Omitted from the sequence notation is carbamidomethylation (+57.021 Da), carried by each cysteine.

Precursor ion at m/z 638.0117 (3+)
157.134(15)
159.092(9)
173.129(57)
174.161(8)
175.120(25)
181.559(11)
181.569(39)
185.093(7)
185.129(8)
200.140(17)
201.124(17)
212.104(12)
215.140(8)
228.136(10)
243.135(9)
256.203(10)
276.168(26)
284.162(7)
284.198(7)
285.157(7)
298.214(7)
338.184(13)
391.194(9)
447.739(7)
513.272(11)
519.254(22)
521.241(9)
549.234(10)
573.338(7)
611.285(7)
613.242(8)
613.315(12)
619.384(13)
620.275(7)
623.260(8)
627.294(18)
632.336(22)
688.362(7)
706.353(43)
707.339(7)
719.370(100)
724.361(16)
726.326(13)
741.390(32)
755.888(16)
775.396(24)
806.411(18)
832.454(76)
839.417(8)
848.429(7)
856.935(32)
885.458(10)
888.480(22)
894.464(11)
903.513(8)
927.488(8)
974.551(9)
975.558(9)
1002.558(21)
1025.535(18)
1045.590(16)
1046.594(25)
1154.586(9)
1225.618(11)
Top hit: VSPNVGDQLK[Acetyl]ISLQDTR
Estimated probability: 99%
PTMs: acetylation on K10 | Calculated mass: 1911.0062 Da | Mass error: +3.7 ppm | Explained intensity: 30% | Bonds covered: 9 of 16 | From protein: SIT4-associating protein SAP185 (SAP185, P40856) | Organism: Saccharomyces cerevisiae | Precursor neutral mass: 1911.013 Da
Matched peaks:
157.134(15) [unassigned]
159.092(9) [unassigned]
173.129(57) [unassigned]
174.161(8) [unassigned]
175.120(25) [y(1)]
181.559(11) [unassigned]
181.569(39) [unassigned]
185.093(7) [unassigned]
185.129(8) [unassigned]
200.140(17) [unassigned]
201.124(17) [unassigned]
212.104(12) [unassigned]
215.140(8) [unassigned]
228.136(10) [unassigned]
243.135(9) [unassigned]
256.203(10) [unassigned]
276.168(26) [y(2)]
284.162(7) [b(3)]
284.198(7) [unassigned]
285.157(7) [unassigned]
298.214(7) [unassigned]
338.184(13) [unassigned]
391.194(9) [y(3)]
447.739(7) [unassigned]
513.272(11) [unassigned]
519.254(22) [y(4)]
521.241(9) [unassigned]
549.234(10) [unassigned]
573.338(7) [unassigned]
611.285(7) [unassigned]
613.242(8) [unassigned]
613.315(12) [unassigned]
619.384(13) [unassigned]
620.275(7) [unassigned]
623.260(8) [unassigned]
627.294(18) [unassigned]
632.336(22) [y(5)]
688.362(7) [unassigned]
706.353(43) [unassigned]
707.339(7) [unassigned]
719.370(100) [y(6)]
724.361(16) [unassigned]
726.326(13) [unassigned]
741.390(32) [unassigned]
755.888(16) [unassigned]
775.396(24) [unassigned]
806.411(18) [y(14)-NH3++]
832.454(76) [y(7)]
839.417(8) [unassigned]
848.429(7) [unassigned]
856.935(32) [unassigned]
885.458(10) [unassigned]
888.480(22) [unassigned]
894.464(11) [unassigned]
903.513(8) [unassigned]
927.488(8) [unassigned]
974.551(9) [unassigned]
975.558(9) [unassigned]
1002.558(21) [y(8)]
1025.535(18) [unassigned]
1045.590(16) [unassigned]
1046.594(25) [unassigned]
1154.586(9) [unassigned]
1225.618(11) [unassigned]

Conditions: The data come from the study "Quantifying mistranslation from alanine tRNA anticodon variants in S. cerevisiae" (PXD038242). The sample analysed here came from Saccharomyces cerevisiae. Sample details: material: cells; medium: medium lacking leucine and uracil. The peptides result from digestion with trypsin. Acquired on Orbitrap Eclipse with HCD.